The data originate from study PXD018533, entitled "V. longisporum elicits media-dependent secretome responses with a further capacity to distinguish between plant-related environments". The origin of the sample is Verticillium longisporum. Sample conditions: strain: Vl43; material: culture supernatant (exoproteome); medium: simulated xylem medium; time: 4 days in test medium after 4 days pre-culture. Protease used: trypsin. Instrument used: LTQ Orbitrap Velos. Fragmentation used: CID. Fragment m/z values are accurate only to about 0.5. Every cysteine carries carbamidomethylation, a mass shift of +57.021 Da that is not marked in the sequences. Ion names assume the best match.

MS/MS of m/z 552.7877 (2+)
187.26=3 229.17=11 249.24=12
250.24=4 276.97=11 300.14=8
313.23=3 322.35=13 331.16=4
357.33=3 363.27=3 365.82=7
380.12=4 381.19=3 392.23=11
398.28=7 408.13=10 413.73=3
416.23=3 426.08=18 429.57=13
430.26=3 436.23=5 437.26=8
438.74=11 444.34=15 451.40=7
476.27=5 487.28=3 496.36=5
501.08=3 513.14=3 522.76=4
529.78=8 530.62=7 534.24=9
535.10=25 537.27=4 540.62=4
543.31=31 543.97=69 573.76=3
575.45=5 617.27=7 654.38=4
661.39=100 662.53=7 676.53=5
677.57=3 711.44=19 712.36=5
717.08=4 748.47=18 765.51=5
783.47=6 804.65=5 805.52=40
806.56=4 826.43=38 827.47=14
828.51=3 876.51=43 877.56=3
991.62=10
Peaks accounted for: 322.35 [y2 +FR], 451.40 [y3 +E], 661.39 [y5 +PI], 748.47 [y6 +S], 805.52 [y7 +G], 876.51 [y8 +A], 438.74 [y8++], 991.62 [y9 +D], 496.36 [y9++], 229.17 [b2 +ID], 300.14 [b3 +A], 357.33 [b4 +G], 444.34 [b5 +S], 654.38 [b7 +PI], 783.47 [b8 +E], 765.51 [b8-H2O], 543.97 [precursor-H2O++], 662.53 [y5 M+1], 806.56 [y7 M+1], 877.56 [y8 M+1]
Top candidate: IDAGSPIEFR
Estimated probability: 99%
Molecular formula: C49H77N13O16
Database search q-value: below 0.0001
Observed mass: 1103.561 Da